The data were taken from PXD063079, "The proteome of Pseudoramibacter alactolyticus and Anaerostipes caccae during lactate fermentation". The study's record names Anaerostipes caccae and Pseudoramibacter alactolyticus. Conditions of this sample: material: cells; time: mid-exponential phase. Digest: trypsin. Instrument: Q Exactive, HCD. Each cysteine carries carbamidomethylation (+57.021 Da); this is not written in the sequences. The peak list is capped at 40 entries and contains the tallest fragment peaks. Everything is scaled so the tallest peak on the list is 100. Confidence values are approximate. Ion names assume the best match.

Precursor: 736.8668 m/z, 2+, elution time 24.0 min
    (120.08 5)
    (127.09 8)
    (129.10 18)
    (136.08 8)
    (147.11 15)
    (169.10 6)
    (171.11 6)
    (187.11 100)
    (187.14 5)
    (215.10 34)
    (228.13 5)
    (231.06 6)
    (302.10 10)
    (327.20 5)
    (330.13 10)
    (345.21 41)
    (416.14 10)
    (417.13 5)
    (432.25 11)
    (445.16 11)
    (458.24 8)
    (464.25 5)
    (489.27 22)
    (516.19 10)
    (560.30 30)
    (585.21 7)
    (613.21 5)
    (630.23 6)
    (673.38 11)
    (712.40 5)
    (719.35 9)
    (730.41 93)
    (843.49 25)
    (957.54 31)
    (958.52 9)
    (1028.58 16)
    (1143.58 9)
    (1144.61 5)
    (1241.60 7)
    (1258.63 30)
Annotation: [(147.11, "y1 +K"), (345.21, "y3 +PT"), (432.25, "y4 +S"), (489.27, "y5 +G"), (560.30, "y6 +A"), (730.41, "y8 +GL"), (843.49, "y9 +I"), (957.54, "y10 +N"), (1028.58, "y11 +A"), (1258.63, "y13 +DD"), (215.10, "b2 +DV"), (330.13, "b3 +D"), (445.16, "b4 +D"), (516.19, "b5 +A"), (630.23, "b6 +N"), (129.10, "y1-H2O"), (327.20, "y3-H2O"), (712.40, "y8-H2O"), (1241.60, "y13-NH3"), (613.21, "b6-NH3"), (187.11, "a2"), (171.11, "int IG"), (228.13, "int NI"), (231.06, "int DD"), (302.10, "int DDA"), (416.14, "int DDAN")]
Suggested sequence: DVDDANIGLAGSPTK
Probability correct: 99%
Modifications: none
Chemical formula: C61H101N17O25
Theoretical neutral mass: 1471.7155 Da
Mass error: +2.4 ppm
Explained intensity: 85%
Bond coverage: 11 of 14
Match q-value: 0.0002
Protein: Electron transfer flavoprotein small subunit (ANACAC_00252, B0M9N0)
Organism: Anaerostipes caccae
Precursor neutral mass: 1471.719 Da
Order not fixed by the main ion series: D1-V2, G8-L9, P13-T14